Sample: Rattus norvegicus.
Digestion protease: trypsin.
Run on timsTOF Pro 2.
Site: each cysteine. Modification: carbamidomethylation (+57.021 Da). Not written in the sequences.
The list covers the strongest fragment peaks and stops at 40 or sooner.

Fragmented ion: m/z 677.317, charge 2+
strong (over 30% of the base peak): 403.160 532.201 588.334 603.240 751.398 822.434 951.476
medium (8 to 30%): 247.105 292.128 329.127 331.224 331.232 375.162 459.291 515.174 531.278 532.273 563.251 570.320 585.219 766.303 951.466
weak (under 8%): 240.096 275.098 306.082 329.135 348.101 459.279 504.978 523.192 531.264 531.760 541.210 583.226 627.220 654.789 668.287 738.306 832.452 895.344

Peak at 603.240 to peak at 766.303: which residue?
The spacing comes out at 163.063. That corresponds to tyrosine (Y), residue mass 163.063.

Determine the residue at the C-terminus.
K, lysine.

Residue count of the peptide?
Peptide length = 11 residues.

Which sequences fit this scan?
1. (-17.03)-QYQEAYEQALK: firm

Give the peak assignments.
751.40 y6; 403.16 b3; 822.43 y7; 603.24 b5; 951.48 y8; 588.33 y5; 532.20 b4; 247.11 a2; 292.13 int YQ; 331.23 y3; 766.30 b6; 459.29 y4; 515.17 b4-NH3; 570.32 y5-H2O; 375.16 a3; 531.76 y9-NH3^2; 738.31 a6; 531.26 y9-H2O^2; 895.34 b7

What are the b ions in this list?
b3, b4, b5, b6 and b7.

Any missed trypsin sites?
Missed sites: 0.

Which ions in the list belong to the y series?
y3, y4, y5, y6, y7 and y8.

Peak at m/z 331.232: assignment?
Peak m/z 331.232 -> y3: the last 3 residues (ALK), charge 1+.